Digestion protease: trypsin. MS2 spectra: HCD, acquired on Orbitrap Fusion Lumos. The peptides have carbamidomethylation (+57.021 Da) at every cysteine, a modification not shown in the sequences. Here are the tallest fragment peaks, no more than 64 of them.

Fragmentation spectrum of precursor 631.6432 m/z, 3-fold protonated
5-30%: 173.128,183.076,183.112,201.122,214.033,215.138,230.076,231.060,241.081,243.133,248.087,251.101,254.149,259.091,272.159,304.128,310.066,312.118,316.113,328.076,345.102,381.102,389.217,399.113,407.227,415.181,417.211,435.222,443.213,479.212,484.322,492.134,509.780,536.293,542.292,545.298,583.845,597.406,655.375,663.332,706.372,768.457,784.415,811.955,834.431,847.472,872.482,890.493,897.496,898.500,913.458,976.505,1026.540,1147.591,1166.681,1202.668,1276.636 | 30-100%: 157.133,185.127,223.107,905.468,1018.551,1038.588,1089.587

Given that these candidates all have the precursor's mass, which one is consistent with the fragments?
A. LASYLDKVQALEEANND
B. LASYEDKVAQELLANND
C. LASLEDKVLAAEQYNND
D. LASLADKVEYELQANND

LASYLDKVQALEEANND, labeled A.

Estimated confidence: 99%
Assignments:
  185.13 b2
  157.13 a2
  1089.59 b10
  1018.55 b9
  248.09 y2
  890.49 b8
  345.10 y3-17
  231.06 y2-17
  545.30 b10^2+
  272.16 b3
  254.15 b3-18
  663.33 b6
  417.21 b4-18
  509.78 b9^2+
  1202.67 b11
  435.22 b4
  407.23 a4
  872.48 b8-18
  443.21 ALEE internal
  536.29 b10-18^2+
  230.08 y2-18
  479.21 SYLD internal